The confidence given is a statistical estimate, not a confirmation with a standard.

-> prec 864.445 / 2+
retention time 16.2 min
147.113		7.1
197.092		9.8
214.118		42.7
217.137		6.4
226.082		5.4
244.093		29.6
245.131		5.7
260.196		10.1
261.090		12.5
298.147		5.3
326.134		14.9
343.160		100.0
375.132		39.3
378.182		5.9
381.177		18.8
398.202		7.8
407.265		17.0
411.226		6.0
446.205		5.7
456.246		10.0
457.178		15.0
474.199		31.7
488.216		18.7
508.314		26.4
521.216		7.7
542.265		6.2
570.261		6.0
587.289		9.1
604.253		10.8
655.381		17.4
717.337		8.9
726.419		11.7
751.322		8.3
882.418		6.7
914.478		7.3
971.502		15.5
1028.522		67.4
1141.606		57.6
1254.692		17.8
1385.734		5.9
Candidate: VNEMIIGGGMAFTFLK
Reliability: firm
Competing matches: none in contention
Modifications: none; Calculated mass: 1726.8786 Da; Backbone bonds with an ion: 13 of 15; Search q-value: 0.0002; Observed mass: 1726.875 Da; Residues whose order the peaks leave open: V1-N2, G9-M10
Ions assigned:
147.113		7.1 <y1>
197.092		9.8 <b2-NH3>
214.118		42.7 <b2>
217.137		6.4 <int MI-CO>
226.082		5.4 <int NE-H2O>
244.093		29.6 <int NE>
245.131		5.7 <int MI>
260.196		10.1 <y2>
261.090		12.5 <int EM>
298.147		5.3 <?>
326.134		14.9 <b3-NH3>
343.160		100.0 <b3>
375.132		39.3 <int NEM>
378.182		5.9 <?>
381.177		18.8 <?>
398.202		7.8 <?>
407.265		17.0 <y3>
411.226		6.0 <?>
446.205		5.7 <a4>
456.246		10.0 <?>
457.178		15.0 <b4-NH3>
474.199		31.7 <b4>
488.216		18.7 <int NEMI>
508.314		26.4 <y4>
521.216		7.7 <?>
542.265		6.2 <?>
570.261		6.0 <b5-NH3>
587.289		9.1 <b5>
604.253		10.8 <?>
655.381		17.4 <y5>
717.337		8.9 <?>
726.419		11.7 <y6>
751.322		8.3 <?>
882.418		6.7 <?>
914.478		7.3 <y8>
971.502		15.5 <y9>
1028.522		67.4 <y10>
1141.606		57.6 <y11>
1254.692		17.8 <y12>
1385.734		5.9 <y13>

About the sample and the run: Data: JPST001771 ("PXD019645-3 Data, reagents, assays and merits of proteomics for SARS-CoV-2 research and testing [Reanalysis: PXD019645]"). Recorded for this sample: material: cells. The proteins underwent trypsin digestion. Instrument | Orbitrap Fusion Lumos.